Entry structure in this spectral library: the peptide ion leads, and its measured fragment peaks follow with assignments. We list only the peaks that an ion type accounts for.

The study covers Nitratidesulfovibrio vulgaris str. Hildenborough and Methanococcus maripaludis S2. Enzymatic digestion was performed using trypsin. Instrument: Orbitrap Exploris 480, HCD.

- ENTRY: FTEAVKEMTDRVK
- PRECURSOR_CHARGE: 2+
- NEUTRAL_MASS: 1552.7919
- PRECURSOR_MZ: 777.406
m/z (Th),rel. int. %,Ion
120.08,13,imm. F
129.10,16,y1-H2O
147.11,4,y1
201.09,4,EA internal
221.13,15,a2
228.17,4,y2-H2O
231.12,12,b2-H2O
249.12,19,b2
300.16,3,EAV internal
302.14,12,TEA internal
360.16,20,b3-H2O
378.17,19,b3
401.21,8,TEAV internal
402.28,25,y3
421.21,6,a4
431.19,9,b4-H2O
449.20,52,b4
503.77,11,y8++
517.31,5,y4
520.28,12,a5
530.26,10,b5-H2O
548.27,14,b5
553.31,8,y9++
588.82,22,y10++
618.36,14,y5
644.34,9,y11-H2O++
653.35,33,y11++
654.82,15,b11++
676.37,3,b6
694.87,4,y12-H2O++
703.87,26,y12++
704.36,26,b12++
749.40,32,y6
768.40,54,prec-H2O++
787.40,4,b7-H2O
805.41,12,b7
860.43,11,y7-H2O
878.44,71,y7
936.46,4,b8
988.52,5,y8-H2O
1006.54,100,y8
1105.61,37,y9
1152.53,10,b10
1176.64,21,y10
1305.69,16,y11
//
Posterior probability: 99%

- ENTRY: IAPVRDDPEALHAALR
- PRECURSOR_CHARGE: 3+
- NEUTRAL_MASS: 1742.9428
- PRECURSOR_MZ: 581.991
m/z (Th),rel. int. %,Ion
110.07,30,imm. H
157.13,26,a2
175.12,11,y1
185.13,16,b2
227.10,3,PE internal
284.17,30,y5++
298.14,3,PEA internal
340.72,5,y6++
359.24,8,y3
376.23,9,y7++
430.28,35,y4
489.28,31,y9++
497.26,4,b9++
520.62,51,y14+++
532.77,2,b10++
544.30,10,y15+++
550.31,2,y5-NH3
567.34,41,y5
657.85,4,b12++
680.43,12,y6
693.37,3,b13++
751.46,13,y7
767.41,34,b7
771.42,4,y14-H2O++
771.91,7,y14-NH3++
780.42,100,y14++
807.43,3,y15-NH3++
815.94,37,y15++
965.51,3,a9
977.56,18,y9
993.51,15,b9
1036.54,2,a10
1064.54,18,b10
1149.63,5,a11
1177.63,15,b11
//
Posterior probability: 99%

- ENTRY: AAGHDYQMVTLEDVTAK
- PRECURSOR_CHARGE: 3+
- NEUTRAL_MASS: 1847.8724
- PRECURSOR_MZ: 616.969
m/z (Th),rel. int. %,Ion
101.07,5,imm. Q
104.05,38,imm. M
110.07,4,imm. H
129.10,7,y1-H2O
136.08,5,imm. Y
143.08,4,b2
147.11,8,y1
187.14,16,TL-CO internal
201.13,7,y2-NH3
215.14,10,TL internal
218.15,8,y2
319.20,19,y3
337.16,4,b4
358.16,7,LED internal
363.65,6,b7-NH3++
372.16,19,b7++
388.22,4,y7++
418.27,14,y4
429.17,4,b8-NH3++
437.68,8,b8++
452.19,10,b5
459.21,9,TLED internal
528.73,4,b10-H2O++
533.30,21,y5
537.74,8,b10++
615.25,17,b6
644.32,6,y6-H2O
662.34,55,y6
715.32,5,a7
725.30,4,b7-H2O
743.31,80,b7
775.42,40,y7
846.36,8,a8
857.34,4,b8-NH3
874.35,65,b8
876.48,100,y8
973.42,9,b9
975.55,14,y9
1056.46,6,b10-H2O
//
Posterior probability: 99%

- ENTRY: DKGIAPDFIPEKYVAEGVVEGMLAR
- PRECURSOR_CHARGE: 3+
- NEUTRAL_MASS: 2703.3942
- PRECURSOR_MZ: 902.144
m/z (Th),rel. int. %,Ion
120.08,20,imm. F
136.08,31,imm. Y
175.12,20,y1
226.12,32,b2-H2O
227.10,17,b2-NH3
244.13,30,b2
301.15,19,b3
355.20,40,PEK internal
360.16,34,PDF internal
386.24,35,a4
414.24,30,b4
431.19,13,APDF internal
457.28,30,a5
473.24,18,PDFI internal
485.27,58,b5
547.30,35,y5
617.33,20,PEKYV internal
676.35,38,y6
688.37,23,PEKYVA internal
737.89,15,b13++
761.41,13,y14++
775.42,58,y7
787.42,17,b14++
817.41,21,y15-NH3++
844.43,18,b8
874.47,82,y16++
896.47,15,prec-NH3+++
929.51,13,a9
931.51,89,y9
957.51,75,b9
1060.55,60,y10
1110.59,85,y20++
1131.59,100,y11
1146.10,49,y21++
1146.60,84,y21++ 13C
1183.60,13,b11
1230.66,42,y12
1231.14,28,y23++
1231.66,78,y23++ 13C
1393.74,35,y13
1747.93,29,y16
//
Posterior probability: 99%